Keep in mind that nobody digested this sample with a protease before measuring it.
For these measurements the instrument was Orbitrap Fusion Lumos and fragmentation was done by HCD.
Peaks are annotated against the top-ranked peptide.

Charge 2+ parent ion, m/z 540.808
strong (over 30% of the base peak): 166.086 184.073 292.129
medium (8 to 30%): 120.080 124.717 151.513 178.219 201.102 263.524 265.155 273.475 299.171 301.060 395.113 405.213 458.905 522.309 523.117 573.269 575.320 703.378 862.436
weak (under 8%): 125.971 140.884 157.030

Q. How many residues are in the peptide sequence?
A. The peptide is 9 residues long.

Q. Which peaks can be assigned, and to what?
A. 120.080 is immonium F, 166.086 is y(1), 265.155 is y(2), 292.129 is b(2), 299.171 is int(LQG), 405.213 is b(3), 703.378 is b(6)

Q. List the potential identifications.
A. YQILQGIVF
Confidence: confident